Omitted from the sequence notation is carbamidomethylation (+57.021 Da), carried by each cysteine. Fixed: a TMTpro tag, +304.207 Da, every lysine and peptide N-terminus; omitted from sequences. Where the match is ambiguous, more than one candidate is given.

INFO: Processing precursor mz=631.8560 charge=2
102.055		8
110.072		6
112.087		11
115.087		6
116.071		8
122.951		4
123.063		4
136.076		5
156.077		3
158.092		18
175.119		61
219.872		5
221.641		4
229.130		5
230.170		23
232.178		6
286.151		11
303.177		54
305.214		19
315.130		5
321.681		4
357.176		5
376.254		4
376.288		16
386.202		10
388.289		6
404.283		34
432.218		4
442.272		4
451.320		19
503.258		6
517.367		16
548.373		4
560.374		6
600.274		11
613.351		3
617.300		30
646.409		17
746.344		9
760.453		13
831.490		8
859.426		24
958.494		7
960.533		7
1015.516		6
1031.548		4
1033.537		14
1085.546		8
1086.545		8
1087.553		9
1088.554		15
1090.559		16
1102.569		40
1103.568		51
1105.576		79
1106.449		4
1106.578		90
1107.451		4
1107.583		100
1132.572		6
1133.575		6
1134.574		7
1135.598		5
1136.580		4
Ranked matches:
1. VIENAEGAR: 0.99
Modifications: only the fixed ones; Chemical formula: C47[13C]7H92N14[15N]2O18; Precursor error: +1.9 ppm; Bond coverage: 7 of 8; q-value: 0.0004; Observed mass: 1261.697 Da; Residues whose order the peaks leave open: G7-A8
Fragment assignments: 102.055 [imm E], 112.087 [imm R-NH3], 158.092 [y1-NH3], 175.119 [y1], 229.130 [y2-NH3], 286.151 [y3-NH3], 303.177 [y3], 305.214 [cleaved tag], 315.130 [int ENA], 357.176 [int IEN], 376.288 [a1], 404.283 [b1], 432.218 [y4], 503.258 [y5], 517.367 [b2], 600.274 [y6-NH3], 617.300 [y6], 646.409 [b3], 746.344 [y7], 760.453 [b4], 831.490 [b5], 859.426 [y8], 960.533 [b6]

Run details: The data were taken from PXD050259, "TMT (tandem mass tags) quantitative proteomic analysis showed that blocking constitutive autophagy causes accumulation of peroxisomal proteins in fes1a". This one is from Arabidopsis thaliana. Protein digestion was performed with trypsin. The instrument was Q Exactive HF, and the fragmentation method was HCD.